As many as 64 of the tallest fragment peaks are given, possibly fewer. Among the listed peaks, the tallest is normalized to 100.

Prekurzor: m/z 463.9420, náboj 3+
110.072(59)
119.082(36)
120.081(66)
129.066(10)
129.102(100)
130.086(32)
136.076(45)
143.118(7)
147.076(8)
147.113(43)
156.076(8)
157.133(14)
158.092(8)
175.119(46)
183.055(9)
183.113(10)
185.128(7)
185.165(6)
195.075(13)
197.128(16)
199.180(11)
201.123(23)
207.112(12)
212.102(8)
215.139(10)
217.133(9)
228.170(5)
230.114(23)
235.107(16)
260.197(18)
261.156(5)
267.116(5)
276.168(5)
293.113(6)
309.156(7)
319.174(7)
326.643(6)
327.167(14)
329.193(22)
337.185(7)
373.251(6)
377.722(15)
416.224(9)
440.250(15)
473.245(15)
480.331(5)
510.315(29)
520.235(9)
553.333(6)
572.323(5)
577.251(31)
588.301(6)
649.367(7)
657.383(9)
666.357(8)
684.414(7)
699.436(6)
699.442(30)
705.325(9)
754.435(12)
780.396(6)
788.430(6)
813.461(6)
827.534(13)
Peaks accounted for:
  147.113 y1 +K
  260.197 y2 +I
  699.442 y6
  827.534 y7 +K
  230.114 b2 +TQ
  788.430 b7
  129.102 y1-H2O
  130.086 y1-NH3
  212.102 b2-H2O
  337.185 b6-H2O++
  309.156 internal PTQ-H2O
  327.167 internal PTQ
  440.250 internal PTQI
  553.333 internal PTQII
  136.076 Y immonium
Likeliest peptide: TQYAVKPTQIIK (prob. 99%)
Modified residues: none; Formula: C64H108N16O18; Precursor error: +1.0 ppm; Cleavages seen: 6 of 11; Observed mass: 1388.804 Da

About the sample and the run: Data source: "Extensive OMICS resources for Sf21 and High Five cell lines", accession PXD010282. Species listed for the study: Spodoptera frugiperda and Trichoplusia ni. Sample conditions: strain: Sf21; material: cells; extract: tryptic peptides, high pH reversed-phase prefractionated; method: MaxQuant Andromeda peak list, HCD FTMS. Proteolysis was carried out with trypsin. The peak lists were processed by MaxQuant, which moves fragments of known charge to their 1+ m/z.